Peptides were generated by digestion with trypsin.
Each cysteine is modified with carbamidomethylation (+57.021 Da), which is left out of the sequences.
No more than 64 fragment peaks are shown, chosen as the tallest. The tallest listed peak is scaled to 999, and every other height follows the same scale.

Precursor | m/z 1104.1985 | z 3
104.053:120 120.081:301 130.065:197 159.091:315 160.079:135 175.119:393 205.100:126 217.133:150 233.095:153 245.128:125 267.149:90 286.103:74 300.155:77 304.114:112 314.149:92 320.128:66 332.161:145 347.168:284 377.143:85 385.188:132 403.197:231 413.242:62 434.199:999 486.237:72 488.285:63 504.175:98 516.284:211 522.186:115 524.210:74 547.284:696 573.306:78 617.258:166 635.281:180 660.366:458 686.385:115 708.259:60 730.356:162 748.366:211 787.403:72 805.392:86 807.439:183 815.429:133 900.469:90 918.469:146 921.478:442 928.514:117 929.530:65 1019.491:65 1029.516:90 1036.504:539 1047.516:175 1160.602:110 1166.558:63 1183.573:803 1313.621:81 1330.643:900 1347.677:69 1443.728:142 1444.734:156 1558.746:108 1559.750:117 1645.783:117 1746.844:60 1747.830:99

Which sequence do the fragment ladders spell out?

A precursor at m/z 1104.1985 with charge 3+ means a neutral mass of 3309.574 Da.

y series, read from the C-terminus, starting from water plus a proton (19.018):
y1 175.119: +156.101 = R
y3 347.168: +172.049 = maybe D + G; order not shown
y4 434.199: +87.031 = S
y5 547.284: +113.085 = L/I
y6 660.366: +113.082 = L/I
y7 807.439: +147.073 = F
y8 921.478: +114.039 = N
y9 1036.504: +115.026 = D
y10 1183.573: +147.069 = F
y11 1330.643: +147.070 = F
y12 1443.728: +113.085 = L/I
y13 1558.746: +115.018 = D
y14 1645.783: +87.037 = S
y15 1746.844: +101.061 = T
Whole peptide (MH+) minus the last y ion: 1563.74 = an unassigned stretch

b-ion series, N-terminus onward, starting at 1.007 (a proton):
b2 233.095: +232.088 = maybe M + T; order not shown
b(n) 635.281: +402.186 = an unassigned stretch
b(n) 748.366: +113.085 = L/I
b(n) 805.392: +57.026 = G
b(n) 918.469: +113.077 = L/I
b(n) 1047.516: +129.047 = E
b(n) 1160.602: +113.086 = L/I

Given the precursor mass, the b ion at 1160.602 and the y ion at 1746.844 break bonds that are 404.14 apart: an unassigned stretch

These singly charged ions give only part of the sequence: [232.088][402.186]LGLEL[404.14]TSDLFFDNFLLS[172.049]R. Leu and Ile weigh the same, so both are written L.

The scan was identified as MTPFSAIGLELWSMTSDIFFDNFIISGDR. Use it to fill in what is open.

232.088 Da is MT, whose residues add up to 232.088.
402.186 Da is PFSA, whose residues add up to 402.190.
404.14 Da is WSM, whose residues add up to 404.152.
172.049 Da is GD, whose residues add up to 172.048.
The peptide's calculated mass is 3309.573 Da.

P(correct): 0.99
Fragment ions:
m/z 104.053: immonium M
m/z 120.081: immonium F
m/z 159.091: immonium W
m/z 175.119: y1+
m/z 205.100: a2+
m/z 217.133: internal PF-CO
m/z 233.095: b2+
m/z 245.128: internal PF
m/z 286.103: internal TSD-H2O
m/z 300.155: internal GLE
m/z 304.114: internal TSD
m/z 314.149: internal PFS-H2O
m/z 320.128: internal SMT
m/z 332.161: internal PFS
m/z 347.168: y3+
m/z 377.143: internal FDN
m/z 403.197: internal PFSA
m/z 413.242: internal IGLE
m/z 434.199: y4+
m/z 488.285: internal NFII
m/z 516.284: internal PFSAI
m/z 524.210: internal FFDN
m/z 547.284: y5+
m/z 573.306: internal PFSAIG
m/z 635.281: b6+
m/z 660.366: y6+
m/z 730.356: b7-H2O+
m/z 748.366: b7+
m/z 805.392: b8+
m/z 807.439: y7+
m/z 900.469: b9-H2O+
m/z 918.469: b9+
m/z 921.478: y8+
m/z 1029.516: b10-H2O+
m/z 1036.504: y9+
m/z 1047.516: b10+
m/z 1160.602: b11+
m/z 1183.573: y10+
m/z 1313.621: y11-NH3+
m/z 1330.643: y11+
m/z 1443.728: y12+
m/z 1444.734: y12+ 13C
m/z 1558.746: y13+
m/z 1559.750: y13+ 13C
m/z 1645.783: y14+
m/z 1746.844: y15+